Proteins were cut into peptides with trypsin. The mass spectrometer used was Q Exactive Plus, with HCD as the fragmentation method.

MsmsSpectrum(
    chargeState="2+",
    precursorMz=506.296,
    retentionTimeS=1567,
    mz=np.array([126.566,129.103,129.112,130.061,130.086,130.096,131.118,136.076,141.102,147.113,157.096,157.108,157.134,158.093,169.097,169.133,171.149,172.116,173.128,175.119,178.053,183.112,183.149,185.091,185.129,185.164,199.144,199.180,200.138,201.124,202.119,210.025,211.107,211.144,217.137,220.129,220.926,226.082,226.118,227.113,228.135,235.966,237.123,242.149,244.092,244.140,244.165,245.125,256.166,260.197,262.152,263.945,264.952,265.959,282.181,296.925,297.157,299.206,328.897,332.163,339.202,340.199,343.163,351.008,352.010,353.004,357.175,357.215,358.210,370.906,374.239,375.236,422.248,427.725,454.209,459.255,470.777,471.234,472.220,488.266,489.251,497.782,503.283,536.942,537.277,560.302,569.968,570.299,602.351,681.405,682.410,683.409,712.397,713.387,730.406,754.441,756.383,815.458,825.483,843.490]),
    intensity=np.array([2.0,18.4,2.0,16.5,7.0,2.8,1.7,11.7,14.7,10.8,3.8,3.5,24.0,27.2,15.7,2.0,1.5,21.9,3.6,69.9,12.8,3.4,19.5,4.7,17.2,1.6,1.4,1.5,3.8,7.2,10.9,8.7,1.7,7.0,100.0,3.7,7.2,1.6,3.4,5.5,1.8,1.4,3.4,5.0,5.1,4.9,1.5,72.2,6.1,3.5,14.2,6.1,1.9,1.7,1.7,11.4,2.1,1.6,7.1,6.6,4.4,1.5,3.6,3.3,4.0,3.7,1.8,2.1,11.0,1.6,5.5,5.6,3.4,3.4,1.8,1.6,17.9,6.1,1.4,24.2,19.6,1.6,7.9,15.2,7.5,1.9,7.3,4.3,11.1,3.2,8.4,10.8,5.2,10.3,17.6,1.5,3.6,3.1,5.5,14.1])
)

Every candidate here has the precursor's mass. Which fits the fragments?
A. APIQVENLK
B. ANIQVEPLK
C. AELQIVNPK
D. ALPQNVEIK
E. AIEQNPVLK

A, peptide APIQVENLK.

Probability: 0.99
Annotation:
y1 +K	147.11
y2 +L	260.20
y3 +N	374.24
y4 +E	503.28
y5 +V	602.35
y6 +Q	730.41
y7 +I	843.49
y7²⁺	422.25
y8²⁺ +P	470.78
b2 +AP	169.10
b3 +I	282.18
y1-H2O	129.10
y1-NH3	130.09
y3-NH3	357.22
y6-H2O	712.40
y6-NH3	713.39
y7-H2O	825.48
a2	141.10
parent-NH3²⁺	497.78